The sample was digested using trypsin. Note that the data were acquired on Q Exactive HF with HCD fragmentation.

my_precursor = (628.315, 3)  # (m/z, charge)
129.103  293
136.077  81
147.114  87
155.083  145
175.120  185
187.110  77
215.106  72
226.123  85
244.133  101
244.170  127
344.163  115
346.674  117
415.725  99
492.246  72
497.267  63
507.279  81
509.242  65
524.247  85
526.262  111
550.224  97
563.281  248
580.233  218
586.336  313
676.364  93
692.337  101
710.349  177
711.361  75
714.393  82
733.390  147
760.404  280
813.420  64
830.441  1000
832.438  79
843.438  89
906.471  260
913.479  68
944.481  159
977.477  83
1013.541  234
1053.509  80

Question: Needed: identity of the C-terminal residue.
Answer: Arginine, R.

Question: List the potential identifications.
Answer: KDPANPSPVM(ox)PGIATSER
Confidence: very strong

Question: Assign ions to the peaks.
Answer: 155.083 int(PG); 175.120 y1; 226.123 b2-H2O; 244.133 b2; 346.674 b7-H2O^2; 415.725 y8^2; 492.246 y4; 509.242 b5-NH3; 526.262 b5; 563.281 y5; 676.364 y6; 692.337 b7-H2O; 710.349 b7; 733.390 y7; 813.420 y8-NH3; 830.441 y8; 906.471 b9; 913.479 y9-CH4SO; 977.477 y9; 1053.509 b10

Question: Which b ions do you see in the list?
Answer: b2, b5, b7, b9 and b10.

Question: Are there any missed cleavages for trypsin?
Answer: 1 (after K1).